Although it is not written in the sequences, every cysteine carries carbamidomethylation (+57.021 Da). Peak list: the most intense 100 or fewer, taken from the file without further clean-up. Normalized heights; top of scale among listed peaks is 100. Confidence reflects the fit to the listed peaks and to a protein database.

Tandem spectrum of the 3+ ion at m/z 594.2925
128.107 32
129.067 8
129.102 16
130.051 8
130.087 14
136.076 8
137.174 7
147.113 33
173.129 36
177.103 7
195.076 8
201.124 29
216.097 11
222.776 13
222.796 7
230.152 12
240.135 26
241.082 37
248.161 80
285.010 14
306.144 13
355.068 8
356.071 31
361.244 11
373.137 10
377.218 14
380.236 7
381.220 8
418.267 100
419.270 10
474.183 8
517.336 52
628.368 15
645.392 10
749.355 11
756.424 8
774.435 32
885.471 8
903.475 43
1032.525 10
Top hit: VTGFTNEEEEQVGLTK
Certainty: confident
Modifications: none | Backbone bonds with an ion: 10 of 15 | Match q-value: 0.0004 | Protein match: D-lactate dehydratase (SMACR_04729, A0A8S8ZJI7) | Position in protein: 164-179 | Observed mass: 1779.856 Da | Residues the ladder does not order: V1-T2, G3-E7
Fragment matches: y1-H2O 129.102, y1-NH3 130.087, y1 147.113, a2 173.129, b2 201.124, int. TN 216.097, a3 230.152, b3-H2O 240.135, y2 248.161, int. TGF 306.144, y3 361.244, int. NEE 373.137, y4 418.267, y4 13C 419.270, int. TNEE 474.183, y5 517.336, y6-NH3 628.368, y6 645.392, b7 749.355, y7-H2O 756.424, y7 774.435, y8-H2O 885.471, y8 903.475, y9 1032.525

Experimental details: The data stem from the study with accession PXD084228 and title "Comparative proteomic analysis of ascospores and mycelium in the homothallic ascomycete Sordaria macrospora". Source organism: Sordaria macrospora. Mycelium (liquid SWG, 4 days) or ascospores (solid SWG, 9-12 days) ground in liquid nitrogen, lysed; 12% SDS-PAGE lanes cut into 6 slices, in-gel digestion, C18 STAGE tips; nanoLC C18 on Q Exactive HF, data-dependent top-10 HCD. Digestion enzyme: trypsin. Data were collected with HCD fragmentation on Q Exactive HF.